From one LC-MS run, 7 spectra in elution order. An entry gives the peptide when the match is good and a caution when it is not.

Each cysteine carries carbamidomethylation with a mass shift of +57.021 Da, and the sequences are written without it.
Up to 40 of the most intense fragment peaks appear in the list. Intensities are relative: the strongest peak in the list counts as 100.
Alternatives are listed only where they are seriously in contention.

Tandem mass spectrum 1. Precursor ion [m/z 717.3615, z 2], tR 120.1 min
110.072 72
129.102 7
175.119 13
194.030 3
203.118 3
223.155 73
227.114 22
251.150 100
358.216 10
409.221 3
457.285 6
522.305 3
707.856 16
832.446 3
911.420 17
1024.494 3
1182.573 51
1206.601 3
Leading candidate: HLSALGAAQELDHA via the M+1 peak
ID confidence: more likely than not
Alternative assignments: -
Peak identities: 251.150: b2; 223.155: a2; 110.072: imm. H; 1182.573: y12; 227.114: y2; 911.420: y9; 707.856: precursor-H2O^2; 1206.601: b12; 522.305: b5; 409.221: b4; 1024.494: y10

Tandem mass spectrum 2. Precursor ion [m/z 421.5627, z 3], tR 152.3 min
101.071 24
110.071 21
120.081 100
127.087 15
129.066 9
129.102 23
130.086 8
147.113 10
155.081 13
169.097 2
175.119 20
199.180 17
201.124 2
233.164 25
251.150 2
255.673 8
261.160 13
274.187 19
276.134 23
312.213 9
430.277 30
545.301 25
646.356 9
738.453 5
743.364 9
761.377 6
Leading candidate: GAFLIDTN[Deamidated]GVVR
ID confidence: almost certain
Alternative assignments: -
Peak identities: 120.081: imm. F; 430.277: y4; 545.301: y5; 233.164: FL-CO internal; 101.071: a2; 276.134: b3; 175.119: y1; 274.187: y2; 261.160: FL internal; 129.066: b2; 646.356: y6; 743.364: y7-H2O; 761.377: y7

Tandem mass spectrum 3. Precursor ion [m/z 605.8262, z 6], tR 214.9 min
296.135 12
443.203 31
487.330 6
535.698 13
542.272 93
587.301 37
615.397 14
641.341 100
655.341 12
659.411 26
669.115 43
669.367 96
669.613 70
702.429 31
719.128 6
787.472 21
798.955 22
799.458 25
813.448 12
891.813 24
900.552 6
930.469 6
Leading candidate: SHAFVVVDTPEQAVDRLAALHEQATGALSQALKR via the M+1 peak
ID confidence: about even
Alternative assignments: -
Peak identities: 641.341: b6; 542.272: b5; 443.203: b4; 702.429: y6; 891.813: y25^3; 615.397: y5; 296.135: b3; 487.330: y4

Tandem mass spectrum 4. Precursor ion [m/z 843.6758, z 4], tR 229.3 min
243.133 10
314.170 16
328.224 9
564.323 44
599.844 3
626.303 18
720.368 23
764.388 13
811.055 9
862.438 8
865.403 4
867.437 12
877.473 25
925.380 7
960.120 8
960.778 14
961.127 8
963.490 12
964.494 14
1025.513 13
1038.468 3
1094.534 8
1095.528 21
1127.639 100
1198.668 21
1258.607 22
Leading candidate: EIMSSCLALEEPLKIAYLGPEGTFTQAAAMK via the M+2 peak
ID confidence: about even
Alternative assignments: -
Peak identities: 720.368: y7; 626.303: y12^2; 1025.513: y10; 867.437: y8; 243.133: b2

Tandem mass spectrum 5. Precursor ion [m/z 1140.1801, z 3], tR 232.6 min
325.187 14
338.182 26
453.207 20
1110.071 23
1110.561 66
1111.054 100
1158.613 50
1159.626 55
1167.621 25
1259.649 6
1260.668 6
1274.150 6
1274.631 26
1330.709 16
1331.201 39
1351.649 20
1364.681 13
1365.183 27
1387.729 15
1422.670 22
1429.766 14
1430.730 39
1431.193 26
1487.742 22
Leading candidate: FIENGGPNGGDGGDGGSVYM[Oxidation]VADENLNTLVDYR
ID confidence: less likely
Alternative assignments: FIEN[Deamidated]GGPNGGDGGDGGSVYMIADENLNTLVDYR via the M+1 peak (less likely); FIENGGPN[Deamidated]GGDGGDGGSVYMIADENLNTLVDYR via the M+1 peak (less likely)
Peak identities under the best match: 338.182: y2; 1422.670: y12; 453.207: y3; 1351.649: y11

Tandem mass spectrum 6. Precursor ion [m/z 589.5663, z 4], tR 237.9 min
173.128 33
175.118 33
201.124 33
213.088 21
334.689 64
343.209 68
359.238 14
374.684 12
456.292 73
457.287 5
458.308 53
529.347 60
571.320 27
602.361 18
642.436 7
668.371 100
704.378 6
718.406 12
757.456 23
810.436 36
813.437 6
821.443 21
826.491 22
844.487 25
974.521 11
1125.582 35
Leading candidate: AGWGDLIAFGRPFIANPDLPAR via the M+1 peak
ID confidence: highly likely
Alternative assignments: -
Peak identities: 668.371: y6; 456.292: y4; 343.209: y3; 334.689: y6^2; 175.118: y1; 571.320: y5; 213.088: PD internal; 821.443: y15^2

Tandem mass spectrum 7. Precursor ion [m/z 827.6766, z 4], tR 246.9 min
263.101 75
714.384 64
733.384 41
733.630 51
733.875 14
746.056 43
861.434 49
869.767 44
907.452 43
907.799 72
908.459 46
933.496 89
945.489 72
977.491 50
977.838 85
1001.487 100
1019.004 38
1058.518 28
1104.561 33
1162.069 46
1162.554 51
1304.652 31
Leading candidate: FDLPLLGDIDGLDTVHLQCHIGTDTLSLAR via the M+2 peak
ID confidence: about even
Alternative assignments: -
Peak identities: 933.496: y9; 263.101: b2; 977.491: y27^3; 861.434: b16^2; 869.767: y24^3; 907.452: y25^3; 1019.004: y18^2

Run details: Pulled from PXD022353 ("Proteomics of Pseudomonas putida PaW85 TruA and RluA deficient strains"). The sample was obtained from Pseudomonas putida KT2440. Enzyme used for proteolysis: trypsin. The mass spectrometer was LTQ Orbitrap XL.